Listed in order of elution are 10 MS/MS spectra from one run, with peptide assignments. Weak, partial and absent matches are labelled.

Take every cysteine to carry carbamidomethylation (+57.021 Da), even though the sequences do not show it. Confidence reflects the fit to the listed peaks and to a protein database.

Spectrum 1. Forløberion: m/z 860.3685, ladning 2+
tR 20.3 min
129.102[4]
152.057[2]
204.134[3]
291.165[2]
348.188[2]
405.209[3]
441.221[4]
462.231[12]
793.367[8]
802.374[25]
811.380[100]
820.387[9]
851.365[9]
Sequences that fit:
1. RTNS(+79.97)TGGSSGSSVGGGSGK | 45%
2. RT(+79.97)NSTGGSSGSSVGGGSGK | 15%
3. RTNSTGGSSGS(+79.97)SVGGGSGK | 5%
4. RTNSTGGS(+79.97)SGSSVGGGSGK | 5%
Measured neutral mass: 1718.722 Da
Peak assignments (top candidate): 204.134 [y2]; 291.165 [y3]; 348.188 [y4]; 405.209 [y5]; 462.231 [y6]; 129.102 [y1-H2O]; 441.221 [b4-H3PO4]; 811.380 [p-H3PO4^2+]; 851.365 [p-H2O^2+]

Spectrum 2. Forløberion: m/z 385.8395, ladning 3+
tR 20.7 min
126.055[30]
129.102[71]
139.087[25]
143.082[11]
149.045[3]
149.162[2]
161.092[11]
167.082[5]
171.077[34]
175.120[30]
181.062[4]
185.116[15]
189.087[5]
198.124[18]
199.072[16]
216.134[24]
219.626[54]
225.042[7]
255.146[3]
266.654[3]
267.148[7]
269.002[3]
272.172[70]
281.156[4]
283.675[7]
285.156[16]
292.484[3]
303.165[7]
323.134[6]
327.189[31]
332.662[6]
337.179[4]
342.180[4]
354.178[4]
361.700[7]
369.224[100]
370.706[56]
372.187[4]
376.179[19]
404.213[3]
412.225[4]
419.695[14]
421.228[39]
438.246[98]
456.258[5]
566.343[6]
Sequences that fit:
1. ESTSSKS(+79.97)PPR | 99%
Modifications: phosphorylation on S7
Backbone bonds with an ion: 6 of 9
Measured neutral mass: 1154.497 Da
Stretches of unproven order: E1-T3, K6-S7
Peak assignments: 175.120 [y1]; 272.172 [y2]; 369.224 [y3]; 185.116 [y3^2+]; 332.662 [y5^2+]; 376.179 [y6^2+]; 419.695 [y7^2+]; 255.146 [y2-NH3]; 438.246 [y4-H3PO4]; 219.626 [y4-H3PO4^2+]; 566.343 [y5-H3PO4]; 283.675 [y5-H3PO4^2+]; 327.189 [y6-H3PO4^2+]; 370.706 [y7-H3PO4^2+]; 421.228 [y8-H3PO4^2+]; 199.072 [b2-H2O]; 189.087 [a2]; 198.124 [internal SK-H2O]; 216.134 [internal SK]; 285.156 [internal SSK-H2O]; 303.165 [internal SSK]; 404.213 [internal TSSK]

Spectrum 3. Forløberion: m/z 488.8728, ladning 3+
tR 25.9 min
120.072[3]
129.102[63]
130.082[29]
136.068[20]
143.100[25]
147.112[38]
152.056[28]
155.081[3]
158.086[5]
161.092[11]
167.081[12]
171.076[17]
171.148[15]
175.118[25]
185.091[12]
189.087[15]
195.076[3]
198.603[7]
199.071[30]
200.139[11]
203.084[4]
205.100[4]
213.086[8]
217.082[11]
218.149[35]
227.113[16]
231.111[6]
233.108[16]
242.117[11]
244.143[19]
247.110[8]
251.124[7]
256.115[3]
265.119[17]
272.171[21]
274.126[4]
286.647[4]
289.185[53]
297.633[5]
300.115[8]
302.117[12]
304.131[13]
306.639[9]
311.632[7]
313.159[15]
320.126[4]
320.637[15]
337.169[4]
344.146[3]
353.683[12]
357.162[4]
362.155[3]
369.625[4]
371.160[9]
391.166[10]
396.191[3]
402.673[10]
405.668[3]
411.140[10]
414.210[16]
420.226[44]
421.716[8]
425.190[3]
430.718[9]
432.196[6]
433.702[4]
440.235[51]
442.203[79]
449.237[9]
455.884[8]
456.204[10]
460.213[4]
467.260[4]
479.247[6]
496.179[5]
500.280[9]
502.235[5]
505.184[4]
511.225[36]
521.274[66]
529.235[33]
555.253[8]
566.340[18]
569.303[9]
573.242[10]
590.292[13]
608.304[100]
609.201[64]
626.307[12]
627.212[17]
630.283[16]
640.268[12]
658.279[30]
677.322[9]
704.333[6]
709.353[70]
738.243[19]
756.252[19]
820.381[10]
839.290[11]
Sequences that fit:
1. SRS(+79.97)ESETSTMAAK | 98%
Modifications: phosphorylation on S3
Backbone bonds with an ion: 9 of 12
Measured neutral mass: 1463.597 Da
Stretches of unproven order: S1-S3, E4-S5
Peak assignments: 147.112 [y1]; 218.149 [y2]; 289.185 [y3]; 420.226 [y4]; 521.274 [y5]; 608.304 [y6]; 709.353 [y7]; 411.140 [b3]; 627.212 [b5]; 756.252 [b6]; 129.102 [y1-H2O]; 200.139 [y2-H2O]; 590.292 [y6-H2O]; 820.381 [y8-H2O]; 227.113 [b2-NH3]; 313.159 [b3-H3PO4]; 442.203 [b4-H3PO4]; 529.235 [b5-H3PO4]; 609.201 [b5-H2O]; 265.119 [b5-H3PO4^2+]; 658.279 [b6-H3PO4]; 738.243 [b6-H2O]; 369.625 [b6-H2O^2+]; 839.290 [b7-H2O]; 161.092 [internal TS-CO]; 171.076 [internal TS-H2O]; 189.087 [internal TS]; 199.071 [internal ES-H2O]; 203.084 [internal MA]; 217.082 [internal ES]; 302.117 [internal STM-H2O]; 304.131 [internal TMA]; 320.126 [internal STM]; 391.166 [internal STMA]

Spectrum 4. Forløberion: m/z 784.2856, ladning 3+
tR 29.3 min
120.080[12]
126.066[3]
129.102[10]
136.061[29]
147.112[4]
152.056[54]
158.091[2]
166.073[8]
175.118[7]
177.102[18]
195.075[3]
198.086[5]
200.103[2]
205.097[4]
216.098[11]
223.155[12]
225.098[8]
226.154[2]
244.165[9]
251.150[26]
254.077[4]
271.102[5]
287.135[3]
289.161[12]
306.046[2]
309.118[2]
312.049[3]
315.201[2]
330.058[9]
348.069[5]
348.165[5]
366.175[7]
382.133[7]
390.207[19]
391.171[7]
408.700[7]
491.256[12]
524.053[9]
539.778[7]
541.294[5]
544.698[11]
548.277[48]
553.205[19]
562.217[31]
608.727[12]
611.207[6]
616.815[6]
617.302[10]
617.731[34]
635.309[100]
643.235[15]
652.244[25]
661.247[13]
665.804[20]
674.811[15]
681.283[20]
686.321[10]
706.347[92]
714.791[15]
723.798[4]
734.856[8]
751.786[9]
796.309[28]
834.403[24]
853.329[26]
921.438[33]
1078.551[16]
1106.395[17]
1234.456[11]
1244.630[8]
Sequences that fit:
1. HLDGEEDGS(+79.97)S(+79.97)DQSQASGTTGGR | 95%
Modifications: phosphorylation on S9 and phosphorylation on S10
Backbone bonds with an ion: 14 of 21
Measured neutral mass: 2349.835 Da
Stretches of unproven order: H1-L2, G4-E6, S9-Q12
Peak assignments: 175.118 [y1]; 289.161 [y3]; 390.207 [y4]; 491.256 [y5]; 548.277 [y6]; 635.309 [y7]; 706.347 [y8]; 834.403 [y9]; 921.438 [y10]; 251.150 [b2]; 366.175 [b3]; 681.283 [b6]; 796.309 [b7]; 853.329 [b8]; 158.091 [y1-NH3]; 617.302 [y7-H2O]; 408.700 [y9-H2O^2+]; 348.165 [b3-H2O]; 223.155 [a2]; 198.086 [internal QS-H2O]; 200.103 [internal QA]; 216.098 [internal QS]; 287.135 [internal SQA]

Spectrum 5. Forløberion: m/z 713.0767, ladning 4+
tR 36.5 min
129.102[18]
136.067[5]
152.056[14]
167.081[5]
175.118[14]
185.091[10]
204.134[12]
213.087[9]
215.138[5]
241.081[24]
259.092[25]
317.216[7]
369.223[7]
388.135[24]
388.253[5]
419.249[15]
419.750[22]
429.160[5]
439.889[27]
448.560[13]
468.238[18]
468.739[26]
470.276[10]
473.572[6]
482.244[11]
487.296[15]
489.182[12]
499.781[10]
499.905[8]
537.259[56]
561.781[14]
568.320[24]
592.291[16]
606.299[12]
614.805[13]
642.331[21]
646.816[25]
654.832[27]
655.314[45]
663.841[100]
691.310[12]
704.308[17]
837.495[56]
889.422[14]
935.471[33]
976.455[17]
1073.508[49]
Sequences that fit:
1. DRAPKPPTDGSTS(+79.97)PTSTPSEDQEALGK | 70%
2. DRAPKPPTDGST(+79.97)SPTSTPSEDQEALGK | 10%
3. DRAPKPPTDGS(+79.97)TSPTSTPSEDQEALGK | 5%
Measured neutral mass: 2848.278 Da
Peak assignments (top candidate): 204.134 [y2]; 317.216 [y3]; 388.253 [y4]; 889.422 [y8]; 976.455 [y9]; 1073.508 [y10]; 537.259 [y10^2+]; 568.320 [b5]; 561.781 [b11^2+]; 129.102 [y1-H2O]; 646.816 [b13-H3PO4^2+]; 429.160 [internal PSED]

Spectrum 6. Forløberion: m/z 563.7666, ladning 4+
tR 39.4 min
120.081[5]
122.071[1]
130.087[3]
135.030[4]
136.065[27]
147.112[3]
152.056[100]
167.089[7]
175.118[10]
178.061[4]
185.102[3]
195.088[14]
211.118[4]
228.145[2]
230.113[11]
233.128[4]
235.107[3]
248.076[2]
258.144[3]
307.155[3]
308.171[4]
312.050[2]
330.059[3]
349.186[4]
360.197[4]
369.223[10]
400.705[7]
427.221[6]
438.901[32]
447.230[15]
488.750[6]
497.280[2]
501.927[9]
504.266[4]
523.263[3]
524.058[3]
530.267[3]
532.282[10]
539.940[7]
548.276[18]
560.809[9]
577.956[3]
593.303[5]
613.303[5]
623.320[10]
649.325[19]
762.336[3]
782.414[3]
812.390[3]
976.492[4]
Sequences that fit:
1. GHLSRPEAQS(+79.97)LSPYTTSANR | 60%
2. GHLSRPEAQSLS(+79.97)PYTTSANR | 40%
Measured neutral mass: 2251.037 Da
Peak assignments (top candidate): 175.118 [y1]; 360.197 [y3]; 447.230 [y4]; 548.276 [y5]; 649.325 [y6]; 812.390 [y7]; 195.088 [b2]; 308.171 [b3]; 976.492 [b9]; 488.750 [b9^2+]; 530.267 [y5-H2O]; 523.263 [b10-H3PO4^2+]; 623.320 [b12-H3PO4^2+]

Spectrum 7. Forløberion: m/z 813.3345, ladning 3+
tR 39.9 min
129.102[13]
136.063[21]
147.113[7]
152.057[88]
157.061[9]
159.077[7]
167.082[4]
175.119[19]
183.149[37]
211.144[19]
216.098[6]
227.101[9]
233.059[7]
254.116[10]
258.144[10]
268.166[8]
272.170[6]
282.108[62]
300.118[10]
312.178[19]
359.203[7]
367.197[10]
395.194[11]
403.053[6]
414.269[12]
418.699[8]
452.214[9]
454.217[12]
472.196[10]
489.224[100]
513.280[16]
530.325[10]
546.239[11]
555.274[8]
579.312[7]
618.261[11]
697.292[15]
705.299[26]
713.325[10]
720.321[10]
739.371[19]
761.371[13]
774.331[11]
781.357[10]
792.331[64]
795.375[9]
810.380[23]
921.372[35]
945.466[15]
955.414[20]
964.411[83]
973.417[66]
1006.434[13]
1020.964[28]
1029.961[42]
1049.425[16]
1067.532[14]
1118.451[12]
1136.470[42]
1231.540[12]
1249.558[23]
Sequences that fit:
1. S(+79.97)DPLGSTQDHALSQESSEPGCR | 80%
2. SDPLGS(+79.97)TQDHALSQESSEPGCR | 10%
3. SDPLGST(+79.97)QDHALSQESSEPGCR | 5%
Measured neutral mass: 2436.982 Da
Peak assignments (top candidate): 175.119 [y1]; 489.224 [y4]; 618.261 [y5]; 705.299 [y6]; 792.331 [y7]; 921.372 [y8]; 1049.425 [y9]; 1136.470 [y10]; 1249.558 [y11]; 973.417 [y18^2+]; 1029.961 [y19^2+]; 472.196 [y4-NH3]; 1118.451 [y10-H2O]; 1231.540 [y11-H2O]; 720.321 [y13-H2O^2+]; 964.411 [y18-H2O^2+]; 1020.964 [y19-H2O^2+]; 282.108 [b3-H3PO4]; 395.194 [b4-H3PO4]; 452.214 [b5-H3PO4]; 546.239 [b11-H3PO4^2+]; 183.149 [internal PL-CO]; 211.144 [internal PL]; 216.098 [internal SQ]; 227.101 [internal EP]; 258.144 [internal LGS]; 268.166 [internal PLG]

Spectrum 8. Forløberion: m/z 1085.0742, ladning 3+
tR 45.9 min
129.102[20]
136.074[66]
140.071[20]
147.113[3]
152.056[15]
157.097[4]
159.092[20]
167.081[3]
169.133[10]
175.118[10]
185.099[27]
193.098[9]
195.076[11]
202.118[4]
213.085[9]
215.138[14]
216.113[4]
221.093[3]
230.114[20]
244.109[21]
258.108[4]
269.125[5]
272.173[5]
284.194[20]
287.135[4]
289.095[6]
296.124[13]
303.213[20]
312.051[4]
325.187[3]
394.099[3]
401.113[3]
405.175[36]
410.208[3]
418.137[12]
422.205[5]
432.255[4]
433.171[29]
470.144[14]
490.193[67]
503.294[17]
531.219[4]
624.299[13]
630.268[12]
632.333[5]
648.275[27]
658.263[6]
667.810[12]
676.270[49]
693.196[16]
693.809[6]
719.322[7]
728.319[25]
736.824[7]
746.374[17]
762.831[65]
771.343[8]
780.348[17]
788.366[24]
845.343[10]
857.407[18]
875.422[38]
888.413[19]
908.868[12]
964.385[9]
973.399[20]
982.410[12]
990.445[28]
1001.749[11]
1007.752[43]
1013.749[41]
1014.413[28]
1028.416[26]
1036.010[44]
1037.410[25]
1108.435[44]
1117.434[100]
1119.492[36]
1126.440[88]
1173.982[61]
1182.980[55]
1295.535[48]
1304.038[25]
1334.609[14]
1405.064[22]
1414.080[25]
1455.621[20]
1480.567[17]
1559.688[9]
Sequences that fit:
1. QTGYGWICQECDS(+79.97)S(+79.97)SSKEDENEAERK | 40%
2. QTGYGWICQECDS(+79.97)SS(+79.97)SKEDENEAERK | 30%
3. QTGYGWICQECDSS(+79.97)S(+79.97)SKEDENEAERK | 30%
Measured neutral mass: 3252.201 Da
Peak assignments (top candidate): 147.113 [y1]; 303.213 [y2]; 432.255 [y3]; 503.294 [y4]; 632.333 [y5]; 746.374 [y6]; 875.422 [y7]; 990.445 [y8]; 1119.492 [y9]; 624.299 [y10^2+]; 1334.609 [y11]; 667.810 [y11^2+]; 230.114 [b2]; 287.135 [b3]; 129.102 [y1-H2O]; 857.407 [y7-H2O]; 213.085 [b2-NH3]; 269.125 [b3-H2O]; 433.171 [b4-NH3]; 490.193 [b5-NH3]; 676.270 [b6-NH3]; 788.366 [b7-H2O]; 1480.567 [b12-H2O]; 202.118 [a2]; 418.137 [internal CQE]; 531.219 [internal ICQE]; 136.074 [Y immonium]; 159.092 [W immonium]

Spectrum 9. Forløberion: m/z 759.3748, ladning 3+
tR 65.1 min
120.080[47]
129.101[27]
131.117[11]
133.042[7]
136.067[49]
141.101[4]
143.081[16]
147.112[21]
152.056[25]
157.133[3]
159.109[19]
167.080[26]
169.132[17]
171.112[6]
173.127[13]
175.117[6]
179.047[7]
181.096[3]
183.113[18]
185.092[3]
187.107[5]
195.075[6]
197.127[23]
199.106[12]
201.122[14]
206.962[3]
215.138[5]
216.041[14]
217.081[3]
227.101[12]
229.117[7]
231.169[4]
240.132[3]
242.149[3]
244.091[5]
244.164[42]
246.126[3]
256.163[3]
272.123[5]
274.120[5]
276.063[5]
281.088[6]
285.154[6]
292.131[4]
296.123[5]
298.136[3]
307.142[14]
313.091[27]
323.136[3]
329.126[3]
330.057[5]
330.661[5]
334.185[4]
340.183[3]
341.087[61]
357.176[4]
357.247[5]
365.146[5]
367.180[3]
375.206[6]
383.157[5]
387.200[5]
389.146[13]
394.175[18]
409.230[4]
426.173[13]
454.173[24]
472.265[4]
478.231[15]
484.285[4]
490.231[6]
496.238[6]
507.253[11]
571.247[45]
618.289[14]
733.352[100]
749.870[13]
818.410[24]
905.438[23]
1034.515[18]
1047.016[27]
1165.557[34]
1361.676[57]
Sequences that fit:
1. LS(+79.97)PTSLVHPVMSTLPELSCK | 80%
2. LSPTS(+79.97)LVHPVMSTLPELSCK | 15%
3. LSPT(+79.97)SLVHPVMSTLPELSCK | 5%
Measured neutral mass: 2275.103 Da
Peak assignments (top candidate): 147.112 [y1]; 307.142 [y2]; 394.175 [y3]; 507.253 [y4]; 733.352 [y6]; 367.180 [y6^2+]; 1034.515 [y9]; 1165.557 [y10]; 1361.676 [y12]; 749.870 [y13^2+]; 281.088 [b2]; 129.101 [y1-H2O]; 490.231 [y4-NH3]; 618.289 [y5-H2O]; 183.113 [b2-H3PO4]; 409.230 [b8-H3PO4^2+]; 334.185 [internal VHP]; 340.183 [internal LPE]; 133.042 [C(cam) immonium]

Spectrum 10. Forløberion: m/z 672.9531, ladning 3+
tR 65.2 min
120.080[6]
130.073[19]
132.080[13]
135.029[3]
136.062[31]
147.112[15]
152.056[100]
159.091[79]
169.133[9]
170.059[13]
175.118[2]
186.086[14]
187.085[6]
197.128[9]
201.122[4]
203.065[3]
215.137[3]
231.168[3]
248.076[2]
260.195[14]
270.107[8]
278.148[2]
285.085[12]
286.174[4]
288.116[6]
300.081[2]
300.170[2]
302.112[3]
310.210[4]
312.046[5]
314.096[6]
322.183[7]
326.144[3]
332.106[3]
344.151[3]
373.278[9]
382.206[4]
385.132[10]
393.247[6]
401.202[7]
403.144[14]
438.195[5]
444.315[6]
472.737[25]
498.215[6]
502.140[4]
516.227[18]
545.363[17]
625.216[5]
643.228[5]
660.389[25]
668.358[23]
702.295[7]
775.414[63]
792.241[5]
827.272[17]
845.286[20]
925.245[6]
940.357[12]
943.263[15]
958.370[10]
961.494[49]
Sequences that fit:
1. GTGQS(+79.97)DDSDIWDDTALIK | 70%
2. GT(+79.97)GQSDDSDIWDDTALIK | 20%
3. GTGQSDDS(+79.97)DIWDDTALIK | 10%
Measured neutral mass: 2015.837 Da
Peak assignments (top candidate): 147.112 [y1]; 260.195 [y2]; 373.278 [y3]; 444.315 [y4]; 545.363 [y5]; 660.389 [y6]; 775.414 [y7]; 961.494 [y8]; 344.151 [b4]; 943.263 [b9]; 322.183 [y6-NH3^2+]; 472.737 [y8-NH3^2+]; 326.144 [b4-H2O]; 643.228 [b7-H3PO4]; 845.286 [b9-H3PO4]; 925.245 [b9-H2O]; 958.370 [b10-H3PO4]; 186.086 [internal GQ]; 203.065 [internal DS]; 270.107 [internal DTA-H2O]; 286.174 [internal TAL]; 288.116 [internal DTA]; 300.170 [internal IW]; 302.112 [internal WD]; 314.096 [internal DDT-H2O]; 332.106 [internal DDT]; 401.202 [internal DTAL]; 403.144 [internal DDTA]; 159.091 [W immonium]

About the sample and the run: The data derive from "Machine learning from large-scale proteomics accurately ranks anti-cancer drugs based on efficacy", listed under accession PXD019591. The sample originates from Homo sapiens. Proteomic and phosphoproteomic profiling of a panel of AML, esophageal and hepatocellular carcinoma cell lines, each grown in three independent cultures, to train a machine learning model that ranks anti-cancer drugs by efficacy. Runs are basal profiles without drug treatment. Enzyme: trypsin. For these measurements the instrument was Q Exactive Plus.